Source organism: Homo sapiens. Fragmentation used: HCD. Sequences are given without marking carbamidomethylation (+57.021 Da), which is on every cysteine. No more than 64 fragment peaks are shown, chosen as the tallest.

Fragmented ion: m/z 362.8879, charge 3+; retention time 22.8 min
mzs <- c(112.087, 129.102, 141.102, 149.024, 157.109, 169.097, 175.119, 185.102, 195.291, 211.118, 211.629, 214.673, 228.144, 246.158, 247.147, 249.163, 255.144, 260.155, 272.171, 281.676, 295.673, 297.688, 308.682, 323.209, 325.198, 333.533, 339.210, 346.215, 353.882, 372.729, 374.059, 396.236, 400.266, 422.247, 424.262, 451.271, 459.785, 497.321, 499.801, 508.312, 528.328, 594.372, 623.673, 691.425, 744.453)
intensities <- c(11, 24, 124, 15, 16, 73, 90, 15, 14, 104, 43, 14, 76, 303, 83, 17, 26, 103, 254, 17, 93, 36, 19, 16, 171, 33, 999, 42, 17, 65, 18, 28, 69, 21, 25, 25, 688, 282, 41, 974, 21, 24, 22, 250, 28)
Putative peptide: APARPPPKPR (confidence 99%)
Chemical formula: C49H83N17O11
Error: -3.6 ppm
Labelled peaks:
  175.119 y(1) +R
  272.171 y(2) +P
  400.266 y(3) +K
  497.321 y(4) +P
  249.163 y(4)++
  594.372 y(5) +P
  297.688 y(5)++
  691.425 y(6) +P
  346.215 y(6)++
  424.262 y(7)++ +R
  459.785 y(8)++ +A
  508.312 y(9)++ +P
  339.210 y(9)+++
  169.097 b(2) +AP
  396.236 b(4) +AR
  247.147 b(5)++ +P
  295.673 b(6)++ +P
  157.109 y(1)-H2O
  255.144 y(2)-NH3
  451.271 y(8)-NH3++
  499.801 y(9)-NH3++
  141.102 a(2)
  228.144 int. AR
  323.209 int. PPK
  325.198 int. PAR
  112.087 imm R-NH3